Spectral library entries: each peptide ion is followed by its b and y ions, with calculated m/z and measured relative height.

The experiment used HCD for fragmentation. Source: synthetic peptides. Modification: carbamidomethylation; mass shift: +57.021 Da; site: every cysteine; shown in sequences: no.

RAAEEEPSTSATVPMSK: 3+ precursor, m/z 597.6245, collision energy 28
147.113	88	y1
234.145	68	y2
299.183	21	b3
343.659	13	b6++
365.185	39	y3
392.185	17	b7++
428.225	72	b4
435.701	15	b8++
461.239	12	y9++
462.238	594	y4
553.282	194	y11++
557.268	257	b5
561.307	96	y5
662.354	276	y6
665.318	16	b13++
686.310	999	b6
733.391	207	y7
779.364	19	b15++
820.423	210	y8
870.395	111	b8
921.471	121	y9
971.443	62	b9
1008.503	56	y10
1105.556	25	y11

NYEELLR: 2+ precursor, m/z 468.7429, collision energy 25
175.119	78	y1
278.114	183	b2
288.203	86	y2
330.190	3	y5++
401.287	125	y3
407.156	66	b3
411.721	112	y6++
530.330	392	y4
536.199	14	b4
649.283	6	b5
659.372	999	y5
822.436	85	y6

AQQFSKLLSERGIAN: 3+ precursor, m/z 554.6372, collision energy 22
133.061	220	y1
200.103	363	b2
204.098	109	y2
328.162	82	b3
345.682	20	b6++
373.693	21	y7++
374.203	14	y4
402.224	55	b7++
430.235	21	y8++
458.766	81	b8++
475.230	20	b4
502.282	20	b9++
530.305	13	y5
550.825	16	y10++
562.262	14	b5
566.803	5	b10++
594.341	67	y11++
644.854	40	b11++
659.347	79	y6
667.875	298	y12++
673.365	26	b12++
690.357	24	b6
729.907	313	b13++
731.904	999	y13++
746.379	230	y7
765.425	502	b14++
795.934	8	y14++
803.441	113	b7
859.463	40	y8
916.525	20	b8
972.547	9	y9

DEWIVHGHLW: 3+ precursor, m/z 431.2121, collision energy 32
205.097	999	y1
245.077	343	b2
318.181	489	y2
325.164	253	y5++
374.698	391	y6++
431.240	251	y7++
455.240	242	y3
512.262	250	y4
649.320	506	y5
748.389	548	y6

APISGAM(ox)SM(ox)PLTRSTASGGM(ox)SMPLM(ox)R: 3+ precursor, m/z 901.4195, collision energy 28
169.097	999	b2
282.181	477	b3
369.213	378	b4
426.235	122	b5
497.272	179	b6
532.291	350	y4
644.307	103	b7
767.374	114	b15++
846.408	112	b17++
878.375	611	b9
897.399	128	y7
912.942	804	y17++
986.460	114	y18++
1029.976	255	y19++
1139.012	213	y21++
1167.523	332	y22++
1211.039	919	y23++
1267.581	316	y24++

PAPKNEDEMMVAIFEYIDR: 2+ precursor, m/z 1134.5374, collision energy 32
169.097	134	b2
175.119	337	y1
266.150	9	b3
290.146	67	y2
394.245	49	b4
403.230	72	y3
508.288	78	b5
566.293	213	y4
637.330	69	b6
695.336	130	y5
752.357	95	b7
842.404	378	y6
881.400	57	b8
955.488	213	y7
1001.966	65	y16++
1012.440	54	b9
1026.526	486	y8
1050.492	999	y17++
1086.011	124	y18++
1125.594	276	y9
1143.481	47	b10
1242.549	67	b11
1256.634	202	y10
1313.586	41	b12
1387.675	142	y11
1426.671	31	b13
1516.717	117	y12
1631.744	64	y13
1760.787	36	y14
1874.830	58	y15

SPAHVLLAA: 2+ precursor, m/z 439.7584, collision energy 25
161.092	651	y2
185.092	9	b2
274.176	59	y3
303.174	104	b6++
359.716	220	b7++
393.188	59	b4
395.235	179	b8++
396.242	17	y8++
492.257	178	b5
605.341	661	b6
718.425	999	b7
789.462	369	b8

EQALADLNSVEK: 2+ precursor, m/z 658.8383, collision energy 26
147.113	33	y1
258.108	236	b2
276.155	61	y2
329.146	227	b3
375.224	28	y3
438.227	5	y8++
442.230	49	b4
462.256	68	y4
494.769	41	y9++
513.267	27	b5
530.288	28	y10++
576.299	127	y5
594.317	11	y11++
628.294	9	b6
689.383	175	y6
741.378	6	b7
804.410	553	y7
875.447	999	y8
942.453	3	b9
988.531	313	y9
1059.568	421	y10

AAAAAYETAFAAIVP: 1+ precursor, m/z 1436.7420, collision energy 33
214.119	518	b3
285.156	821	b4
356.193	999	b5
519.256	416	b6
648.299	425	b7
749.346	766	b8
820.384	646	b9
967.452	613	b10
1038.489	466	b11

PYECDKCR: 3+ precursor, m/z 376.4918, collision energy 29
175.119	397	y1
232.126	41	y3++
261.123	114	b2
335.150	582	y2
369.655	524	y5++
390.166	65	b3
434.176	291	y6++
463.245	480	y3
515.708	793	y7++
578.271	442	y4
738.302	999	y5
867.345	414	y6

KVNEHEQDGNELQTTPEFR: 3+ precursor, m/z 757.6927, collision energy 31
175.119	110	y1
226.119	85	y3++
274.645	102	y4++
322.187	239	y2
369.182	48	b6++
433.212	71	b7++
451.230	34	y3
471.256	35	b4
490.725	148	b8++
519.236	59	b9++
548.283	649	y4
576.257	290	b10++
608.315	128	b5
640.779	839	b11++
649.330	421	y5
697.321	345	b12++
737.358	135	b6
750.378	999	y6
761.350	165	b13++
811.874	56	b14++
862.398	140	b15++
865.416	77	b7
878.437	784	y7
980.443	96	b8
991.521	270	y8
1037.465	39	b9
1120.563	54	y9
1151.508	83	b10
1280.550	155	b11
1291.628	39	y11
1393.634	75	b12

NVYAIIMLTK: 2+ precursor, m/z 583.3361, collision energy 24
147.113	25	y1
214.119	343	b2
248.160	19	y2
361.245	28	y3
377.182	101	b3
448.219	65	b4
476.780	34	y8++
492.285	44	y4
526.315	8	y9++
561.303	22	b5
605.369	102	y5
718.453	129	y6
789.490	260	y7
952.554	999	y8